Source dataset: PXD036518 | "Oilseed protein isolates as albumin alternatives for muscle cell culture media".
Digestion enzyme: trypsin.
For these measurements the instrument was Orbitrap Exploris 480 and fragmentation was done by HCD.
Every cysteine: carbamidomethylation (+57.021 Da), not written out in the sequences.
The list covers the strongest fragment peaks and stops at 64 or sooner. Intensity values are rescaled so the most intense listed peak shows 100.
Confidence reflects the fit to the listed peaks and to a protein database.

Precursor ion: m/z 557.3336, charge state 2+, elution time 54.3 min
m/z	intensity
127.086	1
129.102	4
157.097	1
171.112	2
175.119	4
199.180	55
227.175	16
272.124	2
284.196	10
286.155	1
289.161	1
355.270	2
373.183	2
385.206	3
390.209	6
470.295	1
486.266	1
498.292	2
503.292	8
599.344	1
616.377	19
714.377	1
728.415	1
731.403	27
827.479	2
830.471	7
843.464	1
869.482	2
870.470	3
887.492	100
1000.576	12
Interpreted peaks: 175.119 [y1 +R], 289.161 [y2 +N], 390.209 [y3 +T], 503.292 [y4 +L], 616.377 [y5 +L], 731.403 [y6 +D], 830.471 [y7 +V], 887.492 [y8 +G], 1000.576 [y9 +I], 227.175 [b2 +II], 284.196 [b3 +G], 498.292 [b5 +VD], 373.183 [y3-17], 486.266 [y4-17], 599.344 [y5-17], 714.377 [y6-17], 869.482 [y8-18], 870.470 [y8-17], 199.180 [a2], 470.295 [a5], 129.102 [GV-28 internal], 157.097 [GV internal], 171.112 [IG internal], 272.124 [GVD internal], 385.206 [IGVD internal]
Assignment: IIGVDLLTNR - near certain, 99%
Mods: none
Chemical formula: C49H88N14O15
Mass error: -2.4 ppm
Cleavages seen: 9 of 9
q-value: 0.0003